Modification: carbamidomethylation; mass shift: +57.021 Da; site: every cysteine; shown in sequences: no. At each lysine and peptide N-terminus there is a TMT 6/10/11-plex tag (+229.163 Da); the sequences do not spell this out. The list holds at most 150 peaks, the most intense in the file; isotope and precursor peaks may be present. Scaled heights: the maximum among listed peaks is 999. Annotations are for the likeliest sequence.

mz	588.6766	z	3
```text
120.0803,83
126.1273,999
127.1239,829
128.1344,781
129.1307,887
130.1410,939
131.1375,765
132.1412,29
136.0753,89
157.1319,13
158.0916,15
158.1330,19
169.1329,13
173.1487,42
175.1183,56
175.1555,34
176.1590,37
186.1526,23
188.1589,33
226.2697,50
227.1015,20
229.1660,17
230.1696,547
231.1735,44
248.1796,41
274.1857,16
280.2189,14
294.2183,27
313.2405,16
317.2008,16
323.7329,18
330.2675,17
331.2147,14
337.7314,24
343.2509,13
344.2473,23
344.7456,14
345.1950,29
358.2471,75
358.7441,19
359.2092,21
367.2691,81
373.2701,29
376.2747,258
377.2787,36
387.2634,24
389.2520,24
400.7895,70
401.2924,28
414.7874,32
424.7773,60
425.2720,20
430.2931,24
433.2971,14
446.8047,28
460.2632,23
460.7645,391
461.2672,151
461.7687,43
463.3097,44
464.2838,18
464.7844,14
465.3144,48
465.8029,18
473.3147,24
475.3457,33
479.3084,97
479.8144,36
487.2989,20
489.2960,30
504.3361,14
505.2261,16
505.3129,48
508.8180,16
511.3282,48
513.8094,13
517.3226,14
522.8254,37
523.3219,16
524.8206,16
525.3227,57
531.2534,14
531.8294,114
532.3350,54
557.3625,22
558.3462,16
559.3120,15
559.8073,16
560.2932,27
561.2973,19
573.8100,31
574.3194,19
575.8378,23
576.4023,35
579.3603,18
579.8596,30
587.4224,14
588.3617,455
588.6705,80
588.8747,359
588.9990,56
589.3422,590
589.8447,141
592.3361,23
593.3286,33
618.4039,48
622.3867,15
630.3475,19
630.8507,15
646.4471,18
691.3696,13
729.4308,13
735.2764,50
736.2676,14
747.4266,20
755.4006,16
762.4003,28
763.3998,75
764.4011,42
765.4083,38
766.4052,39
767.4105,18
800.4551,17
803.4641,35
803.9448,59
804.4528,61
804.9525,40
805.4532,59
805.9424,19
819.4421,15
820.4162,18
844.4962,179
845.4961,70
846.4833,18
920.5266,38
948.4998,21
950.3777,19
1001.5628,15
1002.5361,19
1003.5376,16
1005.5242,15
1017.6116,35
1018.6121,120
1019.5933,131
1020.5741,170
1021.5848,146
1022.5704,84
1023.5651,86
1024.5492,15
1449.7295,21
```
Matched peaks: y1 +K = 376.2747; y2 +E = 505.3129; y3 +L = 618.4039; y4 +E = 747.4266; y5 +P = 844.4962; b1 +S = 317.2008; b2(2+) +K = 337.7314; b4 +MD = 920.5266; b4(2+) = 460.7645; b6(2+) +PE = 573.8100; b7(2+) +L = 630.3475; y2-18 = 487.2989; y4-18 = 729.4308; precursor(3+) = 588.6705; whole tag = 230.1696; reporter ion = 126.1273; reporter ion = 127.1239; reporter ion = 128.1344; reporter ion = 129.1307; reporter ion = 130.1410; reporter ion = 131.1375; reporter ion+i = 132.1412; whole tag+i = 231.1735; y1+i = 377.2787; b4(2+)+i = 461.2672; b4(2+)+2i = 461.7687; b7(2+)+i = 630.8507; y5+i = 845.4961
Interpretation: SKMDPELEK
Confidence: 0.99
Modified residues: only the fixed ones
Elemental formula: C69[13C]12H137N14[15N]3O23S
Precursor mass error: -1.6 ppm
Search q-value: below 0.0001
From protein: Cytochrome c oxidase assembly protein COX16 homolog, mitochondrial (COX16, Q9P0S2)
Residues: 46-54
Species: Homo sapiens
Stretches of unproven order: M3-D4

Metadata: The sample material stems from Homo sapiens. The sample: strain: SaOS-2; material: osteosarcoma cells; tmt mix: MST4 overexpression and empty vector control, three replicates each. Proteins were proteolysed with trypsin. Recorded with HCD fragmentation (instrument: Orbitrap Fusion).